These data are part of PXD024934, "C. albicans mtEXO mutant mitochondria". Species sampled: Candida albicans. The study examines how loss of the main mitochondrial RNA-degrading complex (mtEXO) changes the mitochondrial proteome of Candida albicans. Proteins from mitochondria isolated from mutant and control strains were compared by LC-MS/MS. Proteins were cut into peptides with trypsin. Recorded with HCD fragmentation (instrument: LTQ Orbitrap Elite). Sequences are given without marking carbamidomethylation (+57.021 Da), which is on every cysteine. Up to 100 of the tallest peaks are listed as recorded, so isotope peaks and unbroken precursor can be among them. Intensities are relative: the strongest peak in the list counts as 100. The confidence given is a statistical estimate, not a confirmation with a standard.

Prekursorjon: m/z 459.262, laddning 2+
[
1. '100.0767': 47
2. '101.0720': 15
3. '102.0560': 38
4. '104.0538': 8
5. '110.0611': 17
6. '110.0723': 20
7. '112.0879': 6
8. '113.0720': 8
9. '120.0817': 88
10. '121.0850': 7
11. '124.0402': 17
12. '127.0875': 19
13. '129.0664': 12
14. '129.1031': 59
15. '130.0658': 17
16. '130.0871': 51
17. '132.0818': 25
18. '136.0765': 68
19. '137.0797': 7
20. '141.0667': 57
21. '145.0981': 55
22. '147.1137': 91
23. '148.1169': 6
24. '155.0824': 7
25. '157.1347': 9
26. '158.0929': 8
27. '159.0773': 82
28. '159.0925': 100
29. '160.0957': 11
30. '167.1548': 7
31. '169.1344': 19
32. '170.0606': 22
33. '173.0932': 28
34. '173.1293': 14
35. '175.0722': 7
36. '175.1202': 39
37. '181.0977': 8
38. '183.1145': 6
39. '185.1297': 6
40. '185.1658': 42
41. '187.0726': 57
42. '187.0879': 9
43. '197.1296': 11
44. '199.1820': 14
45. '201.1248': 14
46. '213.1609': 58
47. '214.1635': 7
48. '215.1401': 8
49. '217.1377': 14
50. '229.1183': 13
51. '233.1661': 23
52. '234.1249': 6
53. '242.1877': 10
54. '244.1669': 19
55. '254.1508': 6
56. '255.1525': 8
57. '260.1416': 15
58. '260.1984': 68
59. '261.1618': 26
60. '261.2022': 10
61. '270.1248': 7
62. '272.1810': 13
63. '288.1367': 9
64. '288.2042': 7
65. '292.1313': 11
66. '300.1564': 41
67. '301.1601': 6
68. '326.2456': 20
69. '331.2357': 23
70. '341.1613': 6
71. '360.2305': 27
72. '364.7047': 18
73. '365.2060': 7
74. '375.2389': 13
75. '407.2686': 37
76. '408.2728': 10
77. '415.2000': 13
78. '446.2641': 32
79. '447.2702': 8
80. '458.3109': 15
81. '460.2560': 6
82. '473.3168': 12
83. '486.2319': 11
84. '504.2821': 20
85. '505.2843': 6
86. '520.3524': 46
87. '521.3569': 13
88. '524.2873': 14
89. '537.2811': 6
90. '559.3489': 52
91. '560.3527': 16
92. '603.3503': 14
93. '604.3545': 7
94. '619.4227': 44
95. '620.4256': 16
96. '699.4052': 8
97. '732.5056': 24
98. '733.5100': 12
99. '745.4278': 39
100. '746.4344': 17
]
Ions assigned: y1 = 147.1137 | y2 = 260.1984 | y3 = 331.2357 | y4 = 446.2641 | y5 = 559.3489 | y6 = 745.4278 | b2 = 173.0932 | y1-H2O = 129.1031 | y1-NH3 = 130.0871 | y2-H2O = 242.1877 | y6-NH3++ = 364.7047 | b2-H2O = 155.0824 | b3-H2O = 341.1613 | a2 = 145.0981 | WLD internal = 415.2000 | immonium W = 159.0925 | y1 iso1 = 148.1169 | immonium W iso1 = 160.0957 | y2 iso1 = 261.2022 | y6-NH3++ iso1 = 365.2060 | y4 iso1 = 447.2702 | y5 iso1 = 560.3527 | y6 iso1 = 746.4344
Top hit: ATWLDALK 0.99
Monoisotopic mass: 916.5018 Da
Intensity explained: 32%
Backbone bonds with an ion: 6 of 7
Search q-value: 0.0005
Taxon: Candida albicans
Neutral mass: 916.509 Da
Further peaks fit a co-eluting peptide: GEIVLFLK, 2+, precursor 459.79. Ions: b2 = 187.0726 | b3 = 300.1564 | y3 = 407.2686 | y4 = 520.3524 | y5 = 619.4227 | y6 = 732.5056